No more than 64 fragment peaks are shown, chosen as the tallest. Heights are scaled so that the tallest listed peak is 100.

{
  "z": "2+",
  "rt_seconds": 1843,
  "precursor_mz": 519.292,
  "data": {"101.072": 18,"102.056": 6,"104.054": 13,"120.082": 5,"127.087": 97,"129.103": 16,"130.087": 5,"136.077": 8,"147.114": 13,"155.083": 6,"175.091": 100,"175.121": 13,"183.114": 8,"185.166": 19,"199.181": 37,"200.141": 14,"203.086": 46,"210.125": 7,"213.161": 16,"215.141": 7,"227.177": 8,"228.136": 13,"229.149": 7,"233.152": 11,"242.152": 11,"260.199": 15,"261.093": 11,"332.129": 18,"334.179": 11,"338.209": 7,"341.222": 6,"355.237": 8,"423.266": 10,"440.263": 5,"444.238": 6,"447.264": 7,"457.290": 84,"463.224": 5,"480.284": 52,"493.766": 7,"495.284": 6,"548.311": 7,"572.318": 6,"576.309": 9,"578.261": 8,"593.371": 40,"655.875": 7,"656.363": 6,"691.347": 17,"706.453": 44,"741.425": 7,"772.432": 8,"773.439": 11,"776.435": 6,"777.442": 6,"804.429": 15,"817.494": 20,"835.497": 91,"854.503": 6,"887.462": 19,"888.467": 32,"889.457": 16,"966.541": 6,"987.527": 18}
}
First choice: AMELIGYLK [very high]
Formula: C48H80N10O13S; Calculated mass: 1036.5627 Da; Share of listed intensity explained: 45%; Cleavages seen: 8 of 8; Species: Acididesulfobacillus acetoxydans; Measured neutral mass: 1036.569 Da; Residues whose order the peaks leave open: none
Explained peaks:
- 102.056: E immonium
- 104.054: M immonium
- 129.103: y1-H2O
- 130.087: y1-NH3
- 136.077: Y immonium
- 147.114: y1
- 175.091: a2
- 203.086: b2
- 260.199: y2
- 261.093: internal ME
- 332.129: b3
- 334.179: internal IGY
- 423.266: y3
- 447.264: internal LIGY
- 480.284: y4
- 593.371: y5
- 706.453: y6
- 817.494: y7-H2O
- 835.497: y7
- 966.541: y8
Further peaks fit a co-eluting peptide: LLQVLVDSLDPGKR (3+, m/z 518.31): y1 175.121, b2 227.177, b3 355.237, y4 457.290, y5 572.318, y7 772.432, y8 887.462

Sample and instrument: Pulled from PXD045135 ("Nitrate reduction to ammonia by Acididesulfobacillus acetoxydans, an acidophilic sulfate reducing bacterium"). Sample from Acididesulfobacillus acetoxydans. Sample details: strain: DSM 29876; material: cells; medium: anoxic basal medium with glycerol and yeast extract; time: mid-exponential phase; treatment: nitrate as electron acceptor (20 mM nitrate). The protease used was trypsin. The measurements used Orbitrap Exploris 480 as the mass spectrometer and HCD for fragmentation.